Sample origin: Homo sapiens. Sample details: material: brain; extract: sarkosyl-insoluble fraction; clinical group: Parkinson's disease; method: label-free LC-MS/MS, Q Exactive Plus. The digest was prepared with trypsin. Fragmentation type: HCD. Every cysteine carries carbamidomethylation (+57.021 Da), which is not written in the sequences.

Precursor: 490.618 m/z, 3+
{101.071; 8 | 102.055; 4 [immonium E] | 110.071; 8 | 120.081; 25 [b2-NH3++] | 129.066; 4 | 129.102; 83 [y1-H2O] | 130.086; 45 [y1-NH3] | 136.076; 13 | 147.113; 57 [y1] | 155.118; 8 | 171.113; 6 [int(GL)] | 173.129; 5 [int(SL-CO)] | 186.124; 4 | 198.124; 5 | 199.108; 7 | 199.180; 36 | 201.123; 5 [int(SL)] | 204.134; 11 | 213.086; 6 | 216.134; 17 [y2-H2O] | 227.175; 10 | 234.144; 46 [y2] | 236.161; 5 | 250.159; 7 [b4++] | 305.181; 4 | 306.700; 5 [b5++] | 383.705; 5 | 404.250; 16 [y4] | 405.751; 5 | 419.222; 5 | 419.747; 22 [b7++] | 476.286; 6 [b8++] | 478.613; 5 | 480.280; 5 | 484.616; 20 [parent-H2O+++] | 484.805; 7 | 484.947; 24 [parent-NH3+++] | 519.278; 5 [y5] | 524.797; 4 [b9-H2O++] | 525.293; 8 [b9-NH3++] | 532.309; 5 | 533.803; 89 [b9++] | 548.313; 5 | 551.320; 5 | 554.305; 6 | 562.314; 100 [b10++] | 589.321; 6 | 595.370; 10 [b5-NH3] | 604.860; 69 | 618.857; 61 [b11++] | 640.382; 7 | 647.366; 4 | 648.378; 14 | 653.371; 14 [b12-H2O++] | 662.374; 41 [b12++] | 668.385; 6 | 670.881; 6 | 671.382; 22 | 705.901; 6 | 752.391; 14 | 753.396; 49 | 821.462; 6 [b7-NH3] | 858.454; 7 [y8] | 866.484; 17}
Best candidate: RVRSLPEIDGLSK - 99%
Modified residues: none
Calculated mass: 1468.8362 Da
Share of listed intensity explained: 65%
Bond coverage: 8 of 12
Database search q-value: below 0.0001
Neutral mass: 1468.832 Da
Order taken from the database: R1-S4, P6-E7
Probably mixed in: ILGYINTGK, charge 2, m/z 489.78; its peaks: y2 at 204.134, b2 at 227.175, y3 at 305.181, y4 at 419.222, y5 at 532.309, y7 at 752.391